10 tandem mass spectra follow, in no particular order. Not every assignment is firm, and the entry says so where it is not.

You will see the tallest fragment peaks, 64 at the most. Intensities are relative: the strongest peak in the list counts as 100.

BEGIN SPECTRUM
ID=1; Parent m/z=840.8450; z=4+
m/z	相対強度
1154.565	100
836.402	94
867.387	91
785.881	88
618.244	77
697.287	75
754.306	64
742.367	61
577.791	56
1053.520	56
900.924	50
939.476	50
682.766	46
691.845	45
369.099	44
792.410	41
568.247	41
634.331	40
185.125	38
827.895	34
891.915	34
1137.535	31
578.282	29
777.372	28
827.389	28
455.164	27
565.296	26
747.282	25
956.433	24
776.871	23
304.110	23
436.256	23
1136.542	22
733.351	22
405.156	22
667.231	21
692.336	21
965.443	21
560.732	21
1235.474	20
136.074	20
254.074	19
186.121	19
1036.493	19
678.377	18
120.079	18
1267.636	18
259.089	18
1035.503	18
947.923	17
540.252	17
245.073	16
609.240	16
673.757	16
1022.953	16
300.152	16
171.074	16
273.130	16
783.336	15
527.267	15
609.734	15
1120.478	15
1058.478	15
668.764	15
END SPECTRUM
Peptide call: MADHLEGLS[Phospho]S[Phospho]DDEETSTDITNFNLEK[Label:13C(6)15N(2)]DR[Label:13C(6)15N(4)]
How sure: firm, 98%
Formula: C118[13C]12H206N30[15N]6O61P2S; Matched intensity: 75%; Backbone bonds with an ion: 22 of 27; Order taken from the database: M1-H4, S9-D11
Fragment assignments:
y9+: 1154.57
y14++: 836.40
b8+: 867.39
y13++: 785.88
b6+: 697.29
b7+: 754.31
y12++: 742.37
y9++: 577.79
y8+: 1053.52
y15++: 900.92
y7+: 939.48
y11++: 691.85
y6+: 792.41
b5+: 568.25
y10++: 634.33
y1+: 185.13
y14-NH3++: 827.90
y15-H2O++: 891.92
y9-NH3+: 1137.54
y13-NH3++: 777.37
y14-H2O++: 827.39
b4+: 455.16
y4+: 565.30
y16-H2O++: 956.43
y13-H2O++: 776.87
int(STD): 304.11
y3+: 436.26
y12-H2O++: 733.35
int(TSTD): 405.16
b12-H3PO4++: 667.23
y11++ isotope: 692.34
y16++: 965.44
y8-NH3+: 1036.49
y5+: 678.38
imm(F): 120.08
int(EE): 259.09
y8-H2O+: 1035.50
a5+: 540.25
int(DE): 245.07
y17++: 1022.95
y2+: 300.15
y8++: 527.27

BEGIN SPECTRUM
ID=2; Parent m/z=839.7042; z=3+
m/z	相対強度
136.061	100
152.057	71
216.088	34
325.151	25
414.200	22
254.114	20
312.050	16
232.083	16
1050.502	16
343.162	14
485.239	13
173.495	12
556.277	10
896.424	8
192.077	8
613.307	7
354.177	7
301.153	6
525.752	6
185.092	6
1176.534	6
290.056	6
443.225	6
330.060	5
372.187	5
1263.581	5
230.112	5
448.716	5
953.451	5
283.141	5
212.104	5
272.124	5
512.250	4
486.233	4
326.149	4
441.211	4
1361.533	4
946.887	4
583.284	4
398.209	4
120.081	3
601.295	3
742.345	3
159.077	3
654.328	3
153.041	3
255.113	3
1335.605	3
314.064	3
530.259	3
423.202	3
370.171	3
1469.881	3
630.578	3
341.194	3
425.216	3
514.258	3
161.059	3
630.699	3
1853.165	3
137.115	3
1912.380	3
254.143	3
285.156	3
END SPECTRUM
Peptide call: [Acetyl]-AASAAAASAAAASAASGS[Phospho]PGPGEGSAGGEK[Label:13C(6)15N(2)]
How sure: good, 90%
Lower-ranked matches: [Acetyl]-AASAAAASAAAASAAS[Phospho]GSPGPGEGSAGGEK[Label:13C(6)15N(2)] [speculative, 5%]
The doubt is over which residue is modified.
Formula: C91[13C]6H158N29[15N]2O45P; Matched intensity: 37%; Backbone bonds with an ion: 14 of 29; Order taken from the database: A1-A2, S8-A15, S16-S18, P21-G22, G24-A26, G28-K30
Fragment assignments for the leading candidate:
b4-H2O+: 325.15
b5+: 414.20
b3-H2O+: 254.11
y12+: 1050.50
b4+: 343.16
b6+: 485.24
b7+: 556.28
y10+: 896.42
y7+: 613.31
int(ASAA): 301.15
y12++: 525.75
b2+: 185.09
y14-H3PO4+: 1176.53
y15-H3PO4+: 1263.58
int(ASA): 230.11
y10++: 448.72
y11+: 953.45
int(GPG): 212.10
b3+: 272.12
b4-H2O+ isotope: 326.15
y15+: 1361.53
y4+: 398.21
y8+: 742.35
b3-H2O+ isotope: 255.11
y3+: 341.19
y1-H2O+: 137.12
int(AAAA): 285.16

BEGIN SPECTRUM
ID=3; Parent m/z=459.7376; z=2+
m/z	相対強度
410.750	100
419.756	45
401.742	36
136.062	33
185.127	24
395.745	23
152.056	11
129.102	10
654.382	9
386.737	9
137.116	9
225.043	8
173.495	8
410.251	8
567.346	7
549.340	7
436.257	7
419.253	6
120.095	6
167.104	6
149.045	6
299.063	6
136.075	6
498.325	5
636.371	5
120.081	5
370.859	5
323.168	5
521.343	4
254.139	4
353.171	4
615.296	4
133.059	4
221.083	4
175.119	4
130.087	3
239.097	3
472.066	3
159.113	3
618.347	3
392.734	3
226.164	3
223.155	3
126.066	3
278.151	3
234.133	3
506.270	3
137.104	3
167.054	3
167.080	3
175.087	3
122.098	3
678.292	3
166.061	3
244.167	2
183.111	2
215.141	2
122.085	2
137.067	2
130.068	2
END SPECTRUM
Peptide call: R[Label:13C(6)15N(4)]SS[Phospho]LLSR[Label:13C(6)15N(4)]
How sure: good, 85%
Lower-ranked matches: R[Label:13C(6)15N(4)]S[Phospho]SLLSR[Label:13C(6)15N(4)] [speculative, 10%]
The doubt is over which residue is modified.
Formula: C21[13C]12H64N5[15N]8O14P; Matched intensity: 34%; Backbone bonds with an ion: 3 of 6; Order taken from the database: R1-S2, L4-S6
Fragment assignments for the leading candidate:
precursor-H3PO4++: 410.75
y1+: 185.13
y6-H3PO4+: 654.38
y5-H3PO4+: 567.35
b5-H3PO4+: 549.34
b4-H3PO4+: 436.26
y4+: 498.33
b6-H3PO4+: 636.37
b3-H3PO4+: 323.17
b2+: 254.14

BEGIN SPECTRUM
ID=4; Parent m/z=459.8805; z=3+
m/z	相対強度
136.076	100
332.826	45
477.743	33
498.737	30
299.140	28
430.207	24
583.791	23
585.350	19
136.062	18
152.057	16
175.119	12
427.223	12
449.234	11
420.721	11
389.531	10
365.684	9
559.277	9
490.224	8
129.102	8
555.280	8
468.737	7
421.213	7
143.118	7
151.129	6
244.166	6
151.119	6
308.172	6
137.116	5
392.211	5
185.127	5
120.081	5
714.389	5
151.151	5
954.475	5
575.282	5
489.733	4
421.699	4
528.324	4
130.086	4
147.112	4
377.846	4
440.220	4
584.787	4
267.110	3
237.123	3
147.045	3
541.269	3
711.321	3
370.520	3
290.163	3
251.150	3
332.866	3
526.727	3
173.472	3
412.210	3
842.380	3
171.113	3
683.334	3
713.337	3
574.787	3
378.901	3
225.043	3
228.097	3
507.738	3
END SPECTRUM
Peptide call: LGIHEDS[Phospho]TNRR
How sure: fair, 75%
Lower-ranked matches: LGIHEDST[Phospho]NRR [speculative, 25%]
The doubt is over which residue is modified.
Fragment assignments for the leading candidate:
y8-H3PO4++: 498.74
y7-H3PO4++: 430.21
y10-H3PO4++: 583.79
y1+: 175.12
precursor-H3PO4+++: 427.22
y6-H3PO4++: 365.68
y9-H3PO4++: 555.28
a2+: 143.12
y5-H3PO4++: 308.17
b2+: 171.11
y5+: 713.34

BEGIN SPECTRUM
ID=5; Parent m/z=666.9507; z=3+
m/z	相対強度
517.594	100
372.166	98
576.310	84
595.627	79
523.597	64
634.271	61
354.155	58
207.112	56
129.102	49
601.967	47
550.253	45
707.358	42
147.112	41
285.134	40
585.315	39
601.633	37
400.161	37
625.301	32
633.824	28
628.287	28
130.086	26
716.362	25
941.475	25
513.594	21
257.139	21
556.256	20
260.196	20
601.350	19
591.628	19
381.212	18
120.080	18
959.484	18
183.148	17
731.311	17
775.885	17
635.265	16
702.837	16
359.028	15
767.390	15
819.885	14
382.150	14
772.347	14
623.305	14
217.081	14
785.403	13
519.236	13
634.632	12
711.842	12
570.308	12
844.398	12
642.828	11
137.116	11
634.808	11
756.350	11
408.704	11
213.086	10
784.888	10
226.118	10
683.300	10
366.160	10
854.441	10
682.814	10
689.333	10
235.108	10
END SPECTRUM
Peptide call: SFHFDPLS[Phospho]S[Phospho]GSRSSSLK
How sure: speculative, 20%
Lower-ranked matches: SFHFDPLSSGS[Phospho]RS[Phospho]SSLK [speculative, 10%]; SFHFDPLSSGSRS[Phospho]S[Phospho]SLK [speculative, 10%]; SFHFDPLSSGSRS[Phospho]SS[Phospho]LK [speculative, 10%]; anything else [tentative, 50%]
The doubt is over which residue is modified.
Fragment assignments for the leading candidate:
b3+: 372.17
b5+: 634.27
b3-H2O+: 354.16
a2+: 207.11
y1-H2O+: 129.10
y1+: 147.11
int(HFD): 400.16
y1-NH3+: 130.09
y2+: 260.20
imm(F): 120.08
b6+: 731.31
b5+ isotope: 635.27
b4+: 519.24
b7+: 844.40
y12++: 683.30
b6++: 366.16
b2+: 235.11

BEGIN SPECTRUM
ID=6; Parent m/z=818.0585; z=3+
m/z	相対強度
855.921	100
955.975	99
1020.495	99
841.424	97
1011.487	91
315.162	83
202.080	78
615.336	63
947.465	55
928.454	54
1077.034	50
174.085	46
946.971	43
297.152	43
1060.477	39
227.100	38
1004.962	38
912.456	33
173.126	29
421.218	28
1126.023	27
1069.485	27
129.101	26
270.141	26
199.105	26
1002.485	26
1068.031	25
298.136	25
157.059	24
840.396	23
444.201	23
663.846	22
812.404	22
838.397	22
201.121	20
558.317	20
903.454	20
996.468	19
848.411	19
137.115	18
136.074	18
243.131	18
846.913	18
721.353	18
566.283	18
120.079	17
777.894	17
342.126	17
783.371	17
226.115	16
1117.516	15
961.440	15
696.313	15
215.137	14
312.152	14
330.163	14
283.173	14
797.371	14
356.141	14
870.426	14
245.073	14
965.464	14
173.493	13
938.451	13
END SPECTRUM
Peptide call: NSLESISS[Phospho]IDRELSPEGPGKEK
How sure: good, 85%
Lower-ranked matches: NSLESIS[Phospho]SIDRELSPEGPGKEK [speculative, 10%]
The doubt is over which residue is modified.
Formula: C99H167N28O42P; Matched intensity: 73%; Backbone bonds with an ion: 11 of 21; Order taken from the database: N1-S2, I6-S8, R11-L13, P15-E16, P18-K22
Fragment assignments for the leading candidate:
y16-H3PO4++: 855.92
y18-H3PO4++: 955.98
y19-H3PO4++: 1020.50
y8+: 841.42
b3+: 315.16
b2+: 202.08
y6+: 615.34
b18-H3PO4++: 947.47
y9+: 928.45
y20-H3PO4++: 1077.03
a2+: 174.09
b3-H2O+: 297.15
y19-H2O++: 1060.48
int(PE): 227.10
y18++: 1004.96
y17-H3PO4++: 912.46
int(SL-CO): 173.13
y8++: 421.22
y20++: 1126.02
y19++: 1069.49
y1-H2O+: 129.10
int(PE-CO): 199.11
b3-NH3+: 298.14
b4+: 444.20
y12++: 663.85
y15-H3PO4++: 812.40
int(SL): 201.12
y5+: 558.32
int(LE): 243.13
y13++: 721.35
int(PEGPGK): 566.28
y14++: 777.89
y20-NH3++: 1117.52
y17++: 961.44
int(LE-CO): 215.14
int(SLE-H2O): 312.15
int(SLE): 330.16
int(PGK): 283.17
b16-H3PO4++: 870.43

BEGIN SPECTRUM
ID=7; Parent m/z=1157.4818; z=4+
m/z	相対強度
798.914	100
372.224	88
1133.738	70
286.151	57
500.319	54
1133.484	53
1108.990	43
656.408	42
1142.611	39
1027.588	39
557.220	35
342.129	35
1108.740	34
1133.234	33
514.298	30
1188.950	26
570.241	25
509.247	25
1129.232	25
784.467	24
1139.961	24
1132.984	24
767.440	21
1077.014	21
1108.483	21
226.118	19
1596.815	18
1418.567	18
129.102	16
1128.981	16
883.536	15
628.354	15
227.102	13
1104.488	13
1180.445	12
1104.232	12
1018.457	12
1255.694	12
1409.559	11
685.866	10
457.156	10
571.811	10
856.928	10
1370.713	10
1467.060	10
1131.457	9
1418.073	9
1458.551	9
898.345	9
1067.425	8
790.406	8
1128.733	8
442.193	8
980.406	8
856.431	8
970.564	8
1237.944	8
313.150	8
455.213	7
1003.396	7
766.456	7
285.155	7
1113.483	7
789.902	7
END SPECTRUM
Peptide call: no reliable match

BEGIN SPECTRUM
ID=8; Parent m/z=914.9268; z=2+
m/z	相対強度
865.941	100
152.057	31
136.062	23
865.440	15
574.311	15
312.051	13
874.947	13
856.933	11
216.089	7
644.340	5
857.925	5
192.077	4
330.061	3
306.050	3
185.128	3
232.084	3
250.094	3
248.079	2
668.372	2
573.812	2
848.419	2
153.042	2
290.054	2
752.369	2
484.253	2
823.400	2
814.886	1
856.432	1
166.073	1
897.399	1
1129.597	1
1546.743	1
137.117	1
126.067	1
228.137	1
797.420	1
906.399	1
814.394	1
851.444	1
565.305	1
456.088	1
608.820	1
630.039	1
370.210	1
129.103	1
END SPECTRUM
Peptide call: LNSEAS[Phospho]PSR[Label:13C(6)15N(4)]EAINGQR[Label:13C(6)15N(4)]
How sure: fair, 80%
Lower-ranked matches: LNSEASPS[Phospho]R[Label:13C(6)15N(4)]EAINGQR[Label:13C(6)15N(4)] [speculative, 20%]
The doubt is over which residue is modified.
Fragment assignments for the leading candidate:
precursor-H3PO4++: 865.94
y10++: 574.31
y12-H3PO4++: 644.34
y1+: 185.13
y6+: 668.37
y4+: 484.25
y10-H2O+: 1129.60
b2+: 228.14
y7+: 797.42
y10-H2O++: 565.31
y11-H3PO4++: 608.82
y3+: 370.21

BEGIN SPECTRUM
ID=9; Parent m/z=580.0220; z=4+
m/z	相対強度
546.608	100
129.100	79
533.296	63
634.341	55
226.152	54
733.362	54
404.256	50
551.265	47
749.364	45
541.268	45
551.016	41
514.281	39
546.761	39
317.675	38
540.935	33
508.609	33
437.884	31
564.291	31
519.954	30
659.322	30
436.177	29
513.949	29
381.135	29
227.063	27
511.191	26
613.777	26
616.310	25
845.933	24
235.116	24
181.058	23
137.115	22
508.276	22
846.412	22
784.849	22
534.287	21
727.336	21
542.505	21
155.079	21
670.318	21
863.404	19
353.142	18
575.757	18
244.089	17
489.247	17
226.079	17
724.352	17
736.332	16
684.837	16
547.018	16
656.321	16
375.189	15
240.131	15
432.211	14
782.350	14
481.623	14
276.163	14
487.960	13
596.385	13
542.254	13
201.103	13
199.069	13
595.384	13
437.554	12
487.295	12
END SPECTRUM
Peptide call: QDGPMPKPHSVS[Phospho]LNDTETRK
How sure: tentative, 55%
Lower-ranked matches: QDGPMPKPHS[Phospho]VSLNDTETRK [tentative, 45%]
The doubt is over which residue is modified.
Fragment assignments for the leading candidate:
y1-H2O+: 129.10
y4+: 533.30
y5+: 634.34
y13-H3PO4++: 733.36
y3+: 404.26
y6+: 749.36
y5++: 317.68
b4-NH3+: 381.14
b2-NH3+: 227.06
b5-H2O+: 511.19
y11-H3PO4++: 616.31
y15-H3PO4++: 845.93
y14++: 846.41
b14++: 784.85
y7+: 863.40
precursor-NH3++++: 575.76
b2+: 244.09
b2-H2O+: 226.08
b7-H2O+: 736.33
y12-H3PO4++: 684.84
y6++: 375.19
y7++: 432.21
y13++: 782.35

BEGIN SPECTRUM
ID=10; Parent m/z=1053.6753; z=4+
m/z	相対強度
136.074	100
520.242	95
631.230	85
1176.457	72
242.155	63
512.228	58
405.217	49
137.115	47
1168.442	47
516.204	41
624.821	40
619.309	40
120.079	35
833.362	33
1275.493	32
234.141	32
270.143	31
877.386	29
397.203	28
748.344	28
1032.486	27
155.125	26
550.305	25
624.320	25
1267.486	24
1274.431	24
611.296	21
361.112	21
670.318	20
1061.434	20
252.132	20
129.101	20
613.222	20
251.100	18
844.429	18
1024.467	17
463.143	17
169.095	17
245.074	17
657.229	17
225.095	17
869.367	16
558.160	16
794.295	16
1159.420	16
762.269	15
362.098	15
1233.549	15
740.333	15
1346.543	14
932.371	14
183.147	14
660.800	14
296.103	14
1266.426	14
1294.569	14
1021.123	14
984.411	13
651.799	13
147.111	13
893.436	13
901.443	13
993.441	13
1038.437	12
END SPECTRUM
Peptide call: not identified

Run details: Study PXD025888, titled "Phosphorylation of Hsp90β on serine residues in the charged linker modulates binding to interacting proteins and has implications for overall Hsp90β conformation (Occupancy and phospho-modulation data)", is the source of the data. Sample from Homo sapiens. Spectra from Orbitrap Fusion.